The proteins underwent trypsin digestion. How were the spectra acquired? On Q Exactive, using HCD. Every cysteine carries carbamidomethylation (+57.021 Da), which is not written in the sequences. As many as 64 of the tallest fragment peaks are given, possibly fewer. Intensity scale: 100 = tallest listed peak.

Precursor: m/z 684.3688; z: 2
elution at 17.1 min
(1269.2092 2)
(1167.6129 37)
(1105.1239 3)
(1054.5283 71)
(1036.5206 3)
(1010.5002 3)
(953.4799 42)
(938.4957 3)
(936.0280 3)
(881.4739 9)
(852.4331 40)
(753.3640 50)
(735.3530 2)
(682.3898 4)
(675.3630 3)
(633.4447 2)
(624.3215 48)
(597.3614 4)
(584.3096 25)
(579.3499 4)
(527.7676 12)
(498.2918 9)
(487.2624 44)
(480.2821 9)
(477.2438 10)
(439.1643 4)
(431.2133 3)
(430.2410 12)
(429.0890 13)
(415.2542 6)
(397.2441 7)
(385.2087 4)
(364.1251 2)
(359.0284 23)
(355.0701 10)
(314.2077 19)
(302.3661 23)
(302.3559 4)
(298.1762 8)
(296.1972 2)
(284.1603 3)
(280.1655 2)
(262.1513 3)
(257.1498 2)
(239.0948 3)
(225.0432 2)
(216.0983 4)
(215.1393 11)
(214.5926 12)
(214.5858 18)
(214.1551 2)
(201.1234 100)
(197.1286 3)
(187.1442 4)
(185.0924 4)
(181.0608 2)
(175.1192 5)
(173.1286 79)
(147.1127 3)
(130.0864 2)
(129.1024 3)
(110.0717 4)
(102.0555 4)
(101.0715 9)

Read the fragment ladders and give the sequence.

Precursor (2+) at m/z 684.3688: neutral mass 1366.723 Da.

y fragments, read from the C-terminus, starting with one water and one proton (19.018):
y1 175.1192: +156.1014 = R
y2 262.1513: +87.0321 = S
y4 430.2410: +168.0897 = possibly A + P
y5 487.2624: +57.0214 = G
y6 624.3215: +137.0591 = H
y7 753.3640: +129.0425 = E
y8 852.4331: +99.0691 = V
y9 953.4799: +101.0468 = T
y10 1054.5283: +101.0484 = T
y11 1167.6129: +113.0846 = L/I
Between the last y ion and the whole peptide (MH+): 200.12 = possibly L/I + S, or T + V

Start at 1.007 (a proton) and follow the b series from the N-terminus:
b2 201.1234: +200.1161 = possibly L/I + S, or T + V
b3 314.2077: +113.0843 = L/I
b4 415.2542: +101.0465 = T
b? 881.4739: +466.2197 = an unresolved gap
b? 938.4957: +57.0218 = G

Reading, N- to C-terminus: [200.1161]LTTVEHG[168.0897]SR (unresolved stretches are given as masses). Read L as L or I.

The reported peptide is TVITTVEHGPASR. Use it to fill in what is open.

TV weighs 200.116, for the gap of 200.1161.
PA weighs 168.090, for the gap of 168.0897.
Calculated mass 1366.720 Da; observed 1366.723 Da.

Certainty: very strong, 99%
Identified fragments: 201.1234 b2, 173.1286 a2, 1054.5283 y10, 753.3640 y7, 624.3215 y6, 487.2624 y5, 953.4799 y9, 852.4331 y8, 1167.6129 y11, 584.3096 y11^2+, 314.2077 b3, 527.7676 y10^2+, 430.2410 y4, 215.1393 internal-IT, 477.2438 y9^2+, 498.2918 b5-18, 881.4739 b8, 397.2441 b4-18, 415.2542 b4, 175.1192 y1, 187.1442 internal-IT-28, 597.3614 b6-18, 102.0555 imm. E, 110.0717 imm. H, 262.1513 y2, 431.2133 internal-TTVE, 197.1286 internal-IT-18, 675.3630 p-18^2+, 938.4957 b9, 1036.5206 y10-18, 296.1972 b3-18, 735.3530 y7-18